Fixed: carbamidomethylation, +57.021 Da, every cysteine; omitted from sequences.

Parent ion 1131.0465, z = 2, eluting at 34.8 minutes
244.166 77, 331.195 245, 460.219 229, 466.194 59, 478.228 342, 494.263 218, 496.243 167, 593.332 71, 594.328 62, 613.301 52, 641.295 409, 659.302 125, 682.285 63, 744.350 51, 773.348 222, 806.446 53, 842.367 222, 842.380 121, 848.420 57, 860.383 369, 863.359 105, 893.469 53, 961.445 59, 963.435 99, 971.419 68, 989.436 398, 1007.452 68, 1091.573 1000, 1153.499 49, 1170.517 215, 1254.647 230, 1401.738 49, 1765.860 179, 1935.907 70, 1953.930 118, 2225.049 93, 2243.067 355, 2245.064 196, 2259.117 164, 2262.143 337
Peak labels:
244.166,y2 +PK
331.195,y3 +S
494.263,y4 +Y
593.332,y5 +V
806.446,y7 +NV
893.469,y8 +S
1091.573,y10 +PT
1254.647,y11 +Y
1765.860,y15
1953.930,y17 +ST
496.243,b5
659.302,b6 +Y
773.348,b7 +N
860.383,b8 +S
1007.452,b9 +F
1170.517,b10 +Y
1935.907,y17-H2O
478.228,b5-H2O
641.295,b6-H2O
842.367,b8-H2O
989.436,b9-H2O
1153.499,b10-NH3
466.194,int STYN
Proposed peptide: (pyro)-QPVSTYNSFYPTSNVVYSPK, high
PTMs: cyclisation to pyroglutamate on the N-terminus; Chemical formula: C105H149N23O33; Precursor error: +4.3 ppm; Bond coverage: 13 of 19; From protein: Keratin-associated protein 15-1 (Krtap15-1, Q9QZU5); Protein positions: 21-40; Taxon: Mus musculus; Measured neutral mass: 2260.078 Da; Order not shown by the fragments: Q1-V3, S4-T5, P11-T12, N14-V15, P19-K20

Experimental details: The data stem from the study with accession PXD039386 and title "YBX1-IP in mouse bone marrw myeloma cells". Sampled organism(s): Mus musculus. Experimental condition: material: bone marrow myeloma cells; treatment: immunoprecipitation with anti-YBX1 antibody; extract: YBX1 immunoprecipitate, in-gel trypsin digest. Peptides were produced with trypsin as the protease. MS2 spectra: CID, acquired on Q Exactive HF.